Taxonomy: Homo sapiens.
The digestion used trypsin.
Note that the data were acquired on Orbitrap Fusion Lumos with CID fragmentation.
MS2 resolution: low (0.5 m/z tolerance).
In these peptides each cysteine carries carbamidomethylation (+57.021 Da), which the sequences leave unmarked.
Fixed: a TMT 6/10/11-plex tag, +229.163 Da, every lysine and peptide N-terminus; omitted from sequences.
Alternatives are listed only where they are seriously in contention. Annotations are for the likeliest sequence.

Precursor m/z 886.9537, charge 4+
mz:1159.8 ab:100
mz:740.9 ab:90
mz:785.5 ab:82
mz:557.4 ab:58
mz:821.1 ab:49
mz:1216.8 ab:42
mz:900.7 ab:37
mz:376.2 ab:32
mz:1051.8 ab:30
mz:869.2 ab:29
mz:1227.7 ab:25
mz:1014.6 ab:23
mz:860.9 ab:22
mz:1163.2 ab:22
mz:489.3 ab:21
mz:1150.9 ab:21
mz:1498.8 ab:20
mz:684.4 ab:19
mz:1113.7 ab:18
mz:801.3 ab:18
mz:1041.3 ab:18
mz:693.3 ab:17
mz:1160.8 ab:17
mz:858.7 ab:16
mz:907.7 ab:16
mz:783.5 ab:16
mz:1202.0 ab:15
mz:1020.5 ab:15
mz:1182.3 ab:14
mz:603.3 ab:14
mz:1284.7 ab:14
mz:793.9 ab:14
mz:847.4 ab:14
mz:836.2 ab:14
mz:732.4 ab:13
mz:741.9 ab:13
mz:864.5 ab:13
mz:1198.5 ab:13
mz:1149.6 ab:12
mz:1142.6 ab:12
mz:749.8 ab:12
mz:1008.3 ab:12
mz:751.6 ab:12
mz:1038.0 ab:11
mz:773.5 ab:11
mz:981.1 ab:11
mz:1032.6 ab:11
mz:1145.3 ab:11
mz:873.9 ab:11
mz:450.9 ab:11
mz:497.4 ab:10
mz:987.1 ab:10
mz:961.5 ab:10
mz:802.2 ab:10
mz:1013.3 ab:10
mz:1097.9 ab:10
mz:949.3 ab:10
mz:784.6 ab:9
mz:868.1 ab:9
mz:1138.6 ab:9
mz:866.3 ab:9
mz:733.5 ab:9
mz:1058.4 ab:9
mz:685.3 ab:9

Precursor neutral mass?
The value is 3543.786 Da, the product of (m/z − 1.00728) and 4.

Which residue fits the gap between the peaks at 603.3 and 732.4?
A residue mass of 129.0, that of glutamate (E), matches the observed gap of 129.1.

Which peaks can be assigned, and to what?
y1 (376.2) | y2 (489.3) | y3 (603.3) | y4 (732.4) | y6 (1020.5) | y7 (1149.6) | y18^2+ (1159.8) | y19^2+ (1216.8) | b5 (801.3) | b6 (900.7) | b7 (1014.6) | b8 (1113.7) | b8^2+ (557.4) | b9 (1227.7) | b17^2+ (1041.3) | b19^2+ (1163.2) | b20^2+ (1198.5) | b5-H2O or y11^2+ (783.5) | b5 iso1 (802.2)

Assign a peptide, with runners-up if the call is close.
AEQQDVNVNPEITALQTMLAECQENLK
Certainty: firm